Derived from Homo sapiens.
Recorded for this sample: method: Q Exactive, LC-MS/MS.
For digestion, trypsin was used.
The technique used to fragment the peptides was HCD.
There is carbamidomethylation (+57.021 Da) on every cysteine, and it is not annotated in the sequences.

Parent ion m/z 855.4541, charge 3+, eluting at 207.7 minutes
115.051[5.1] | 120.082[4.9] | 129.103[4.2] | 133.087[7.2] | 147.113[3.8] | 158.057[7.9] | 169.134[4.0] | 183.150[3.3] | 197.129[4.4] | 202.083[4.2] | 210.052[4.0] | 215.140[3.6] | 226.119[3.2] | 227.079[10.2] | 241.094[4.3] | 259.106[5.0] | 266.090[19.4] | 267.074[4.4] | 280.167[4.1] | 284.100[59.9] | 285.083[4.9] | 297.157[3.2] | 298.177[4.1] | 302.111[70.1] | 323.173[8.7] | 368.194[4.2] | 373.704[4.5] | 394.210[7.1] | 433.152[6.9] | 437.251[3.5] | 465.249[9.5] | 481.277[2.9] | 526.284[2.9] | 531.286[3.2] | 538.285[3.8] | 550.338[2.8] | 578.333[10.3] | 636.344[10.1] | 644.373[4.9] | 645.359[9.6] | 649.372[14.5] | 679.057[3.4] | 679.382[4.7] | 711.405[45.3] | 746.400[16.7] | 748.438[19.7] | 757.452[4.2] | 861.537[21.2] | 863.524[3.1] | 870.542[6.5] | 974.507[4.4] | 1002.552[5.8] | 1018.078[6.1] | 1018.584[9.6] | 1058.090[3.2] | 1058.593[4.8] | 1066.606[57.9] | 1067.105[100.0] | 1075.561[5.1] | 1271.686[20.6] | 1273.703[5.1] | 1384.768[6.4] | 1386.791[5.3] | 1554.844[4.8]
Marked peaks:
y1 147.113
y5 645.359
y6 746.400
y6++ 373.704
y8 974.507
y9 1075.561
y9++ 538.285
y11 1271.686
y11++ 636.344
y12 1384.768
y20++ 1018.078
y21++ 1066.606
b1 158.057
b3 302.111
b4 433.152
y1-H2O 129.103
y21-NH3++ 1058.090
b2-H2O 227.079
b3-H2O 284.100
b3-NH3 285.083
PV-CO internal 169.134
PV internal 197.129
TL internal 215.140
PGA internal 226.119
PVT-H2O internal 280.167
PGAA internal 297.157
PVT internal 298.177
PPGA internal 323.173
PGAAA internal 368.194
PPGAA internal 394.210
PPGAAA internal 465.249
PGAAAI internal 481.277
y20++ 13C 1018.584
y21-NH3++ 13C 1058.593
y21++ 13C 1067.105
Top candidate: [+43.0058]-NSGMPPGAAAIAVLPVTLDTPMNRK - confident, 99%
Mods: carbamylation on the N-terminus
Elemental formula: C110H186N32O34S2
Monoisotopic mass: 2563.3251 Da
Precursor error: +6.0 ppm
Matched intensity: 68%
Cleavages seen: 11 of 24
Species: Homo sapiens
Residues whose order the peaks leave open: S2-G3, P6-V13, P15-V16, L18-D19, P21-R24